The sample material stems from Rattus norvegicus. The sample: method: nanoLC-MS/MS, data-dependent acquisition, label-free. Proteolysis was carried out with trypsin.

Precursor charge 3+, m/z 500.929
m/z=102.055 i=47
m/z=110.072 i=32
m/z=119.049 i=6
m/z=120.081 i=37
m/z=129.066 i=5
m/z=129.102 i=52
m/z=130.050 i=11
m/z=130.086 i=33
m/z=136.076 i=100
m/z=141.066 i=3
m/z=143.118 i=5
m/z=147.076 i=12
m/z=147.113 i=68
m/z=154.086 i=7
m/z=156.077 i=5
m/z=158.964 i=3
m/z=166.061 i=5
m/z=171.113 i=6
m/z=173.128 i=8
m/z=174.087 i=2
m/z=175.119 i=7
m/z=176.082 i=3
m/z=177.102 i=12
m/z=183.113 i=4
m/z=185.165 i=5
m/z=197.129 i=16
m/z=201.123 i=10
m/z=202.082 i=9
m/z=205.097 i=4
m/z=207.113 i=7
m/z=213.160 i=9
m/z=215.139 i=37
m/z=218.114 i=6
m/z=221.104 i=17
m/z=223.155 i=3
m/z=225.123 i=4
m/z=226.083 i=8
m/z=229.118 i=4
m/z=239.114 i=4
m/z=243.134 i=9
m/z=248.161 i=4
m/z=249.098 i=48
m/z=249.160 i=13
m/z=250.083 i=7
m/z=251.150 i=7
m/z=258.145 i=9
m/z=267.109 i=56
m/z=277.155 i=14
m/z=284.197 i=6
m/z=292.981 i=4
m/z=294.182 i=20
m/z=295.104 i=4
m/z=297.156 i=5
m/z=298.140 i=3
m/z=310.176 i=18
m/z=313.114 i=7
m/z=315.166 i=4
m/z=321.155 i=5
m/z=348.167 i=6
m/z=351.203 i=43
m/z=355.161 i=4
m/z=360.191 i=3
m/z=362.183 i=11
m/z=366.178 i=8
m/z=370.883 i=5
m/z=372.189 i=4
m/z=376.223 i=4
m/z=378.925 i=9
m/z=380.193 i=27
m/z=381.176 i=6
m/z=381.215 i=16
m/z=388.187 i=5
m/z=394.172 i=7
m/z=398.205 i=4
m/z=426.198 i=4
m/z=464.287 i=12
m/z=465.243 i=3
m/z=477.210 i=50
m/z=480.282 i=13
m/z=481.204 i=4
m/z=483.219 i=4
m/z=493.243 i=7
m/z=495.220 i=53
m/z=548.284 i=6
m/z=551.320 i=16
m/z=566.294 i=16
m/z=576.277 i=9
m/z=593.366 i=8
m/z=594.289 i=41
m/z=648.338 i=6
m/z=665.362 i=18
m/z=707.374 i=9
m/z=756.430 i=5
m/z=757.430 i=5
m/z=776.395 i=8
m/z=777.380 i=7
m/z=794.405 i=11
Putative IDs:
1. EHIDVLENSLGFK 99%
Chemical formula: C67H105N17O22
Backbone bonds with an ion: 11 of 12
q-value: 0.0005
Source protein: Lipocalin/cytosolic fatty-acid binding domain-containing protein (Mup4-ps5, M0R620)
Protein positions: 61-73
Taxon: Rattus norvegicus
Specificity: one end was not made by the enzyme
Fragment ions: {"147.113": "y1", "294.182": "y2", "351.203": "y3", "464.287": "y4", "551.320": "y5", "665.362": "y6", "794.405": "y7", "267.109": "b2", "380.193": "b3", "495.220": "b4", "594.289": "b5", "707.374": "b6", "129.102": "y1-H2O", "130.086": "y1-NH3", "277.155": "y2-NH3", "648.338": "y6-NH3", "776.395": "y7-H2O", "777.380": "y7-NH3", "249.098": "b2-H2O", "362.183": "b3-H2O", "477.210": "b4-H2O", "576.277": "b5-H2O", "102.055": "a1", "239.114": "a2", "566.294": "a5", "143.118": "internal-LG-CO", "171.113": "internal-LG", "173.128": "internal-SL-CO", "174.087": "internal-NS-CO", "177.102": "internal-GF-CO", "183.113": "internal-SL-H2O", "185.165": "internal-VL-CO", "201.123": "internal-SL", "202.082": "internal-NS", "205.097": "internal-GF", "213.160": "internal-VL", "215.139": "internal-LE-CO", "223.155": "internal-HI-CO", "225.123": "internal-LE-H2O", "229.118": "internal-ID", "243.134": "internal-LE", "251.150": "internal-HI", "258.145": "internal-SLG", "297.156": "internal-NSL-H2O", "315.166": "internal-NSL", "366.178": "internal-HID", "372.189": "internal-NSLG", "465.243": "internal-HIDV", "110.072": "immonium H", "120.081": "immonium F"}